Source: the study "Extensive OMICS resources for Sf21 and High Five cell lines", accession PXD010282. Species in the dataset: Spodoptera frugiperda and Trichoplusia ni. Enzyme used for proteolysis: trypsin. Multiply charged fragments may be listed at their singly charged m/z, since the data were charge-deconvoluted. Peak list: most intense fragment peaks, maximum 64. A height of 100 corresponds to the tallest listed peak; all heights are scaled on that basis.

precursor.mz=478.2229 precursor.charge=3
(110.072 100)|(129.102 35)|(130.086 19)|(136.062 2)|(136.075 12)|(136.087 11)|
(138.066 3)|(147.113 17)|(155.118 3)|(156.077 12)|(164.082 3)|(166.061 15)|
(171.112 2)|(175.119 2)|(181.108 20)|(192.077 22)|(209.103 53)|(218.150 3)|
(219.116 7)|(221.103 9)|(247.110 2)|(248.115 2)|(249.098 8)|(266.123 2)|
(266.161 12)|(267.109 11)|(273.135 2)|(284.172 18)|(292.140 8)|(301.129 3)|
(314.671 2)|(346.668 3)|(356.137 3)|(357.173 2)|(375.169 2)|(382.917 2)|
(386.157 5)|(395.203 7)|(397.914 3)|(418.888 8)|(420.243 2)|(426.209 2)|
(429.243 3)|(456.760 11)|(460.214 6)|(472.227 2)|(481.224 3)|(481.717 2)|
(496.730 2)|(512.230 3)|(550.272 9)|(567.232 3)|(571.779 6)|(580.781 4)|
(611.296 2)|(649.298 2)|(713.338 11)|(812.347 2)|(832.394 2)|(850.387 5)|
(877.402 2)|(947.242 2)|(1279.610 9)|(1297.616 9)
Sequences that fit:
1. AHM[Oxidation]VQHYHEHK (99%)
Formula: C62H89N21O17S
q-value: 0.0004
Observed mass: 1431.647 Da
Order taken from the database: A1-H2, V4-Q5, H8-E9
Interpreted peaks:
110.072,immonium H
129.102,y1-H2O
130.086,y1-NH3
136.075,immonium Y
147.113,y1
181.108,a2
209.103,b2
219.116,internal-M[Oxidation]V-CO
247.110,internal-M[Oxidation]V
249.098,internal-HE-H2O
266.123,internal-QH
266.161,y2-H2O
267.109,internal-HE
273.135,internal-HY-CO
284.172,y2
292.140,b5²⁺
301.129,internal-HY
356.137,b3
357.173,y5²⁺
375.169,internal-M[Oxidation]VQ
395.203,y3-H2O
481.224,y7-NH3²⁺
512.230,internal-HM[Oxidation]VQ
550.272,y4
567.232,internal-HYHE
713.338,y5
832.394,y6-H2O
850.387,y6
1297.616,y10-CH4SO